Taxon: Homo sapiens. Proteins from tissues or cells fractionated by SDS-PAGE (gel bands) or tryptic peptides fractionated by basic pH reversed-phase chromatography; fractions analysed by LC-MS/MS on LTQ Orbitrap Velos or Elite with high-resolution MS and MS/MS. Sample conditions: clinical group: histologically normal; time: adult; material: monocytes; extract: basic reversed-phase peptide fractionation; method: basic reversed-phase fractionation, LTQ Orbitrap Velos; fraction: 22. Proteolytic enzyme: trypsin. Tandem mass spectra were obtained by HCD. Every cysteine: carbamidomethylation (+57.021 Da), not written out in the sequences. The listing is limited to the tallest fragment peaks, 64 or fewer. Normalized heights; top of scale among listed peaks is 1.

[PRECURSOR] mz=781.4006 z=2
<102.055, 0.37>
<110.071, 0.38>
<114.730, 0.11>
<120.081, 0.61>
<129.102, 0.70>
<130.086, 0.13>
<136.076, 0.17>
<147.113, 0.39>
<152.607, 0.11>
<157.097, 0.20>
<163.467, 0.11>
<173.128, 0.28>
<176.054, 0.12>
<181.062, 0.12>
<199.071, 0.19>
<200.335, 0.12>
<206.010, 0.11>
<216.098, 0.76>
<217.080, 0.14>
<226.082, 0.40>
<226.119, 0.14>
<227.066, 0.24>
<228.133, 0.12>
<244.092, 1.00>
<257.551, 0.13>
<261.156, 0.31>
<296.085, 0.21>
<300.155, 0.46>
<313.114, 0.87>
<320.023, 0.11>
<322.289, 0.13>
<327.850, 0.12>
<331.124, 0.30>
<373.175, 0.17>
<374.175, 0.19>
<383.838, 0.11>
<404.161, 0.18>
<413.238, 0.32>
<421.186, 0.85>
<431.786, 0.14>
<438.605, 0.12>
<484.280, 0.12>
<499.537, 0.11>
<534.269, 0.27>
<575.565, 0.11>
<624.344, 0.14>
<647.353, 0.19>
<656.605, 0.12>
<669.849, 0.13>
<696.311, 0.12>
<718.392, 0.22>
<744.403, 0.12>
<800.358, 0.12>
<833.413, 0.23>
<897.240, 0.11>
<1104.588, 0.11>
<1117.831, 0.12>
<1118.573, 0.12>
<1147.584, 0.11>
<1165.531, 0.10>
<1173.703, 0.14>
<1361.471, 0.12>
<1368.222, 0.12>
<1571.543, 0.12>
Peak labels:
  102.055 immonium E
  129.102 y1-H2O
  130.086 y1-NH3
  147.113 y1
  199.071 int. ES-H2O
  216.098 a2
  217.080 int. ES
  226.082 b2-H2O
  227.066 b2-NH3
  244.092 b2
  261.156 y2
  300.155 int. ALD
  313.114 b3-H2O
  331.124 b3
  404.161 y3-NH3
  413.238 int. LDAL
  421.186 y3
  534.269 y4
  647.353 y5
  718.392 y6
  833.413 y7
Best match: NESLTALDALICNK
Probability correct: 99%
Close rivals: -
Modifications: only the fixed ones
Calculated mass: 1560.7818 Da
Precursor error: +3.1 ppm
Backbone bonds with an ion: 9 of 13
Protein: Plexin-C1 (PLXNC1, O60486)
Neutral mass: 1560.787 Da
Residues the ladder does not order: N1-E2, L4-L7